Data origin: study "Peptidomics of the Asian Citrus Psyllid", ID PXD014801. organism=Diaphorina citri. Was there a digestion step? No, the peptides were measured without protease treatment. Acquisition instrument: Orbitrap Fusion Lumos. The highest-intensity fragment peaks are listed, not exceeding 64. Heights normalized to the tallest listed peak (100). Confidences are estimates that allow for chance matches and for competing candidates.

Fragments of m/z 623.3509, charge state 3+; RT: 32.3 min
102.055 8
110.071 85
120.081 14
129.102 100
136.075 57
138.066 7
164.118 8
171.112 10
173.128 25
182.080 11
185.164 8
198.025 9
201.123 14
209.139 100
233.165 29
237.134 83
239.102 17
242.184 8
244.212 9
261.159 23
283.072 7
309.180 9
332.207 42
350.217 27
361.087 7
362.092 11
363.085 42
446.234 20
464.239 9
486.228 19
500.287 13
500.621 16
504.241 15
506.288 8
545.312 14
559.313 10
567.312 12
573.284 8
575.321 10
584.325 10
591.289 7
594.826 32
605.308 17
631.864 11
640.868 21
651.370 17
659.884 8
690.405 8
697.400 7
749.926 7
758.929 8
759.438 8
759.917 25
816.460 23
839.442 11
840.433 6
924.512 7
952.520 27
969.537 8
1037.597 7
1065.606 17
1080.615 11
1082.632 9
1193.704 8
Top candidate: HVIPERSQGLALKSIGY (prob. 0.99)
Mods: none; Formula: C84H138N24O24; Share of listed intensity explained: 50%; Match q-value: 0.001; Protein: Uncharacterized protein LOC103508110 isoform X1 (LOC103508110, A0A3Q0IR07); Protein's organism: Diaphorina citri; Neutral mass: 1867.031 Da
Assigned peaks:
* 102.055 = E immonium
* 110.071 = H immonium
* 136.075 = Y immonium
* 171.112 = GL internal
* 173.128 = SI-CO internal
* 182.080 = y1
* 201.123 = SI internal
* 209.139 = a2
* 237.134 = b2
* 239.102 = y2
* 242.184 = LK internal
* 332.207 = b3-H2O
* 350.217 = b3
* 559.313 = b10++
* 567.312 = y5
* 594.826 = b11++
* 651.370 = b12++
* 749.926 = b14-H2O++
* 758.929 = b14++
* 759.917 = y14++
* 816.460 = y15++